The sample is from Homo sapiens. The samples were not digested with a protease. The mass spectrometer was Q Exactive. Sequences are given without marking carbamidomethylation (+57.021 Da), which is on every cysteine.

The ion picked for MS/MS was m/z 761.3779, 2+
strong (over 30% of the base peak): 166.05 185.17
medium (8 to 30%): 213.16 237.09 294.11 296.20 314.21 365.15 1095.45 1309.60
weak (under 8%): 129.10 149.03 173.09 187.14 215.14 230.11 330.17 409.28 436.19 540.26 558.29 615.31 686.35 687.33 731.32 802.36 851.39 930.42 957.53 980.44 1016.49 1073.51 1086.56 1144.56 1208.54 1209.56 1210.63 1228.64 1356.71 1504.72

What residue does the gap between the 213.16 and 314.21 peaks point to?
A gap of 101.05 fits threonine (T), residue mass 101.05.

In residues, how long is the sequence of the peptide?
The peptide is 15 residues long.

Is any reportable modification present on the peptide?
Yes, namely oxidation on M15.

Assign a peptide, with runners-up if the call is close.
VLTIDEKGTEAAGAM[Oxidation] (confident)

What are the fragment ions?
y1 166.05; y2 237.09; y3 294.11; y4 365.15; y5 436.19; y9 851.39; y10 980.44; y11 1095.45; y12 1208.54; y13 1309.60; b2 213.16; b3 314.21; b9 957.53; b10 1086.56; b12 1228.64; b14 1356.71; y2-CH4SO 173.09; y3-CH4SO 230.11; b3-H2O 296.20; b4-H2O 409.28; b12-H2O 1210.63; a2 185.17; int LT-CO 187.14; int LT 215.14; int TID 330.17

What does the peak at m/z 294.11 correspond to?
The ion observed at m/z 294.11 is y3. It represents the last 3 residues (GAM), charge 1+.

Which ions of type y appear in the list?
y1, y2, y3, y4, y5, y9, y10, y11, y12 and y13.